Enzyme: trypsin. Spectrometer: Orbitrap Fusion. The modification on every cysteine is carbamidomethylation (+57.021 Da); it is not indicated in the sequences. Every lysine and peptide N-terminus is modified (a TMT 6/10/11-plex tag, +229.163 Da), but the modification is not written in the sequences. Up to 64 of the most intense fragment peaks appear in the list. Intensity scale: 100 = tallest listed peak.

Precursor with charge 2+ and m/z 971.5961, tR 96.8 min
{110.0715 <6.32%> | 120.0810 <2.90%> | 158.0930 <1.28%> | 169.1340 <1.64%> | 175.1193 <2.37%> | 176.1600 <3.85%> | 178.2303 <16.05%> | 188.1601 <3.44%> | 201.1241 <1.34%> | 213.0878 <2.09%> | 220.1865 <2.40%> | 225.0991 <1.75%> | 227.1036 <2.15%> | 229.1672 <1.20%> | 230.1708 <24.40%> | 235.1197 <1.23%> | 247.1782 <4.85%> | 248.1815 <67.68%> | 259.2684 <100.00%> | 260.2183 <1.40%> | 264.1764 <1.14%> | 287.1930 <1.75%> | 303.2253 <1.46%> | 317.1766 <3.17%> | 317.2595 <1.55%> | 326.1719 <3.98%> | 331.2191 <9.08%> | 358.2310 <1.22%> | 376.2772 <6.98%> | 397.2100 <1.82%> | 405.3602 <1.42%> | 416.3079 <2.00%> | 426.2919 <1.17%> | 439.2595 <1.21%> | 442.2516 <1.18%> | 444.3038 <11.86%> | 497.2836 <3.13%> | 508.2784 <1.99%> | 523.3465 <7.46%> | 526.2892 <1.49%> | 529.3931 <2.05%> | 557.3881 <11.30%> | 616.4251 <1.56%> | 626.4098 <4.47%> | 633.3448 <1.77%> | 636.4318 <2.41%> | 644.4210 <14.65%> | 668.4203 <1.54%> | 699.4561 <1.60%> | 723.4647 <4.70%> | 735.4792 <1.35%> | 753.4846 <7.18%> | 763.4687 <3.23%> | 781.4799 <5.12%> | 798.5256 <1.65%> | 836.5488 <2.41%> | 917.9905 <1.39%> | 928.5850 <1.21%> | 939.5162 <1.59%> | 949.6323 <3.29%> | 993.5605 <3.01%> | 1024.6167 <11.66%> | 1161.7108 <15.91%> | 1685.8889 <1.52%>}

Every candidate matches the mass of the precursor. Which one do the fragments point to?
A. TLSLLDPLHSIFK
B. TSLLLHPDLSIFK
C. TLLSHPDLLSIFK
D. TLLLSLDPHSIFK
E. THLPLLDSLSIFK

TLLSHPDLLSIFK, listed as C.

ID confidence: confident
What each peak is:
- whole tag, 230.17
- y(8), 1161.71
- b(4), 644.42
- b(2), 444.30
- b(3), 557.39
- b(1), 331.22
- y(2), 523.35
- a(5), 753.48
- y(1), 376.28
- imm. H, 110.07
- b(5), 781.48
- y(4), 723.46
- b(4)-H2O, 626.41
- internal PDL, 326.17
- y(6), 949.63
- b(5)-H2O, 763.47
- b(7)++, 497.28
- b(7), 993.56
- imm. F, 120.08
- y(3), 636.43
- y(5), 836.55
- a(3), 529.39
- a(2), 416.31
- a(4), 616.43
- internal PDLLS, 526.29
- a(1), 303.23
- internal PDLL, 439.26
- b(2)-H2O, 426.29